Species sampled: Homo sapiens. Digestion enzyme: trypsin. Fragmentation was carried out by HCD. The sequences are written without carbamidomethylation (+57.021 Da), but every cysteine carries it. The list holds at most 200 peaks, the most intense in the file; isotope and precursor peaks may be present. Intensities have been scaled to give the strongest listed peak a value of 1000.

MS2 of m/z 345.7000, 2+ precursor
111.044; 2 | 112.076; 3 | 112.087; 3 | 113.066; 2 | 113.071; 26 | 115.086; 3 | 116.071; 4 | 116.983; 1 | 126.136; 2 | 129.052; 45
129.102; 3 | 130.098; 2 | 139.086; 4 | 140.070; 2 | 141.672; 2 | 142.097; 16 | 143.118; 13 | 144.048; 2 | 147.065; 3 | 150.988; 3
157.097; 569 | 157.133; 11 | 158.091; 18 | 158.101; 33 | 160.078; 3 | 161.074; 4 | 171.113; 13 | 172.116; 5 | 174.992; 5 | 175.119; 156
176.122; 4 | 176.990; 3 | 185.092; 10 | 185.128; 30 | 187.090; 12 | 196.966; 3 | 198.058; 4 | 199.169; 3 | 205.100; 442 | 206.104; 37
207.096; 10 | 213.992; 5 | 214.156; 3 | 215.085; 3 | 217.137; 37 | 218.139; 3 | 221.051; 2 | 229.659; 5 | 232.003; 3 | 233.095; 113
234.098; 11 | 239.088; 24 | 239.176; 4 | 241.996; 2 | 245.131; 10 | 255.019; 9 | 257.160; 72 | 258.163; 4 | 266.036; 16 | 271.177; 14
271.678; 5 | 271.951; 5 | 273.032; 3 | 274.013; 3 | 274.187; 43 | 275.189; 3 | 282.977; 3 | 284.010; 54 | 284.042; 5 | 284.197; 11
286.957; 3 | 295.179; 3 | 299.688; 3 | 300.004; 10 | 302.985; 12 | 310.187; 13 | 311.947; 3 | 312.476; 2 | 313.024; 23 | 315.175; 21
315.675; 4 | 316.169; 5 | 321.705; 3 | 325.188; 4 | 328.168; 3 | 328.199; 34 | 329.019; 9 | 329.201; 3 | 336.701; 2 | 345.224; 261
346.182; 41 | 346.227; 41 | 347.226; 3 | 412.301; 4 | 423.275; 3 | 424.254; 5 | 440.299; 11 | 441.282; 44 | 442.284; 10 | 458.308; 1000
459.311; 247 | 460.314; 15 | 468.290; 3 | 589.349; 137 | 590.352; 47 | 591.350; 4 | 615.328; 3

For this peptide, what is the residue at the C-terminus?
Arginine (R)

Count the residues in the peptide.
6 residues.

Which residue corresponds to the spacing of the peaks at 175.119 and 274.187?
The two peaks differ by 99.068; this matches valine (V), residue mass 99.068.

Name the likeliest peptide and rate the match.
TMLAVR
How sure: fairly confident, 95%

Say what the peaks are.
y4 (458.308), a2 (205.100), y4 13C (459.311), y1 (175.119), y5 (589.349), b2 (233.095), y2-NH3 (257.160), y5 13C (590.352), y4-NH3 (441.282), y2 (274.187), a2 13C (206.104), internal-ML-CO (217.137), y3-NH3 (328.199), internal-LA (185.128), y1-NH3 (158.091), y4 13C2 (460.314), internal-AV (171.113), internal-AV-CO (143.118), b2 13C (234.098), internal-LAV (284.197), y4-H2O (440.299), internal-LA-CO (157.133), internal-ML (245.131), y4-NH3 13C (442.284), y4^2 (229.659), internal-MLA (316.169), y5 13C2 (591.350), y1 13C (176.122), y2-NH3 13C (258.163), imm(R-NH3) (112.087), y5^2 (295.179), y3-NH3 13C (329.201), y2 13C (275.189), b3-H2O (328.168), internal-ML-CO 13C (218.139), b2-H2O (215.085)

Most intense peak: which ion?
The peak at m/z 458.308 comes from y4, that is, the last 4 residues (LAVR), charge 1+.